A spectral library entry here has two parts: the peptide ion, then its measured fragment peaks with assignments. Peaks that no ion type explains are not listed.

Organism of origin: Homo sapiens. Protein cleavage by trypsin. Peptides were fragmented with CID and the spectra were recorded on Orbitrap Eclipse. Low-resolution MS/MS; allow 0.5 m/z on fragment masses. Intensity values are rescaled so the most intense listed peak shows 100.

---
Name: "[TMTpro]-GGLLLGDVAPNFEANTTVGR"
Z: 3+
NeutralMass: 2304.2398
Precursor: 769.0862
mz: [432.3,515.5,533.4,551.1,603.6,638.5,645.4,646.4,718.4,730.2,847.5,930.6,937.9,1100.6,1188.6,1189.6,1205.6,1276.6]
RelativeIntensity: [7,76,8,74,100,83,26,13,10,22,8,21,20,42,7,6,38,9]
ann: ["y_4","b_8(2+)","y_5","b_9(2+)","y_11(2+)","y_12(2+)","b_4","b_4 isotope","y_7","b_12(2+)","y_8","b_7","b_16(2+)","b_9","y_11-NH3","y_11-NH3 isotope","y_11","y_12"]
ID confidence: 98%

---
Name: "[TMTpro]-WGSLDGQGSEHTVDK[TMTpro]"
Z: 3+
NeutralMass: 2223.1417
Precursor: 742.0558
mz: [451.4,491.3,553.3,566.4,567.4,588.9,617.4,635.3,652.5,665.5,666.4,681.5,720.5,730.0,748.5,766.5,767.6,771.5,780.5,821.0,829.9,863.5,864.6,867.8,878.6,885.5,887.6,903.5,1032.8,1048.7,1049.6,1192.6,1321.7,1322.8]
RelativeIntensity: [47,12,13,72,8,14,12,9,9,60,12,100,29,72,10,75,14,32,68,47,21,94,25,23,10,9,69,24,77,25,15,12,38,30]
ann: ["y_1","b_1","b_8(2+)","y_2","y_2 isotope","y_8(2+)","b_3-H2O","b_3","b_10-H2O(2+)","y_3","y_3 isotope","y_10(2+)","a_4","b_11(2+)","b_4","y_4","y_4 isotope","b_12-H2O(2+)","b_12(2+)","b_13-H2O(2+)","b_13(2+) or y_13-H2O(2+)","b_5","b_5 isotope","y_14(2+)","b_14-H2O(2+)","y_5-H2O","b_14(2+)","y_5","y_6","b_7","b_7 isotope","b_9","b_10","b_10 isotope"]
ID confidence: 99%